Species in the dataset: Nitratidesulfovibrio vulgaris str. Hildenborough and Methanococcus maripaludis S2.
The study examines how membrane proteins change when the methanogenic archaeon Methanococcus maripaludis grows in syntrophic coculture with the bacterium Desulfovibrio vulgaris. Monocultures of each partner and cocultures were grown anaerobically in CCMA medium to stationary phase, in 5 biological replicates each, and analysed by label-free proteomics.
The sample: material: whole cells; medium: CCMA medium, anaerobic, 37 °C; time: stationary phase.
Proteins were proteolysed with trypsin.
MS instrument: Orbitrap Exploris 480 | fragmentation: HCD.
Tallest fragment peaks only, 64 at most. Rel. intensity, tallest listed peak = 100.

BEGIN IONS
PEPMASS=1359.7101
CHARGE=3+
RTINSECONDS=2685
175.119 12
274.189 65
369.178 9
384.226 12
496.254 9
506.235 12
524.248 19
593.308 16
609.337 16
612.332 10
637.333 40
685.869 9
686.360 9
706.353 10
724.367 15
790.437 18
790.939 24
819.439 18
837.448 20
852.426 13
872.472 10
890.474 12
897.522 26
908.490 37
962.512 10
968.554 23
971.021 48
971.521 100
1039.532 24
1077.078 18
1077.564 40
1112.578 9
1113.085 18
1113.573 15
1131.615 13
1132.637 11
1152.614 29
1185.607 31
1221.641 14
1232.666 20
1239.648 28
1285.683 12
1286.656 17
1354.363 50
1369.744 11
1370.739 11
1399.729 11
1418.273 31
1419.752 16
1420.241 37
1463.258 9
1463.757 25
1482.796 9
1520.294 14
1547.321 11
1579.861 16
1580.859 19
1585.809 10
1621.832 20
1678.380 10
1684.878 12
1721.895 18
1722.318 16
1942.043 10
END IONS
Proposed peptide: EGLSHLSLAMLSPGDVVFAPDPTYPIHTYAPVIAGADVR
Assignment confidence: confident, 99%
Modified residues: none
Backbone bonds with an ion: 19 of 38
Source protein: Aminotransferase (DVU_0891, Q72DN8)
Organism: Nitratidesulfovibrio vulgaris
Precursor neutral mass: 4076.108 Da
Residues whose order the peaks leave open: E1-H5, P13-F18, A19-D21, P22-Y24, P31-D37
Assigned peaks: [(175.119, "y1"), (274.189, "y2"), (897.522, "y9"), (968.554, "y10"), (1131.615, "y11"), (1232.666, "y12"), (1369.744, "y13"), (1482.796, "y14"), (1579.861, "y15"), (790.437, "y15 2+"), (971.021, "y18 2+"), (1112.578, "y21 2+"), (1419.752, "y27 2+"), (1463.258, "y28 2+"), (524.248, "b5"), (637.333, "b6"), (724.367, "b7"), (837.448, "b8"), (908.490, "b9"), (1039.532, "b10"), (1152.614, "b11"), (1239.648, "b12"), (962.512, "y18-NH3 2+"), (369.178, "b4-H2O"), (506.235, "b5-H2O"), (706.353, "b7-H2O"), (819.439, "b8-H2O"), (890.474, "b9-H2O"), (1221.641, "b12-H2O"), (496.254, "a5"), (609.337, "a6"), (790.939, "y15 2+ isotope"), (971.521, "y18 2+ isotope"), (1113.085, "y21 2+ isotope"), (1370.739, "y13 isotope"), (1463.757, "y28 2+ isotope"), (1580.859, "y15 isotope")]